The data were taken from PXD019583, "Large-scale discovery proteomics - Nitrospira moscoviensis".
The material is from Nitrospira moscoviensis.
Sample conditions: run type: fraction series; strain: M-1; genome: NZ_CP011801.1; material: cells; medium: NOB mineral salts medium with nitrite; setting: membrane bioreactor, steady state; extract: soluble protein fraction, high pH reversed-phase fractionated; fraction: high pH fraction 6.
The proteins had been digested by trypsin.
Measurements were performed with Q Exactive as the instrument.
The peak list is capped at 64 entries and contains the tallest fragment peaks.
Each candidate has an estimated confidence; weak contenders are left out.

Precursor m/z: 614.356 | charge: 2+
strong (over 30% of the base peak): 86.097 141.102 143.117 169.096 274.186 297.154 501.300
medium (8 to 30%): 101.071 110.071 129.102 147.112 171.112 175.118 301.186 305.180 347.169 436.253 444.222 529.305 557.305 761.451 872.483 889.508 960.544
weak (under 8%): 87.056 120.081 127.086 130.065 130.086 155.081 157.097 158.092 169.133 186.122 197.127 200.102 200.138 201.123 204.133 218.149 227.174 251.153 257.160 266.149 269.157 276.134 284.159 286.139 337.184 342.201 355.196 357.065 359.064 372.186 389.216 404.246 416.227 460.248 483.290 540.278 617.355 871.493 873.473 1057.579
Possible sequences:
#1 AVPAQFIPVSAK 0.99
Mods: none; Theoretical neutral mass: 1226.7023 Da; Explained intensity: 72%; Bonds covered: 9 of 11; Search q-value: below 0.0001; Organism: Nitrospira moscoviensis; Neutral mass: 1226.697 Da
Assigned peaks: 501.300: y5; 141.102: int. PA-28; 169.096: int. PA; 297.154: int. PAQ; 143.117: a2; 86.097: immonium L/I; 305.180: y3; 761.451: y7; 444.222: int. PAQF; 101.071: immonium Q; 960.544: y9; 147.112: y1; 529.305: y10^2+; 129.102: y1-18; 889.508: y8; 171.112: b2; 436.253: y8-18^2+; 557.305: int. PAQFI; 872.483: y8-17; 347.169: int. AQF; 130.086: y1-17; 218.149: y2; 169.133: int. VP-28; 355.196: int. PVSA; 389.216: int. QFI; 200.102: int. AQ; 197.127: int. VP; 284.159: int. PVS; 120.081: immonium F; 483.290: y5-18; 266.149: int. PVS-18; 404.246: y4; 276.134: int. QF; 871.493: y8-18; 201.123: y2-17; 200.138: y2-18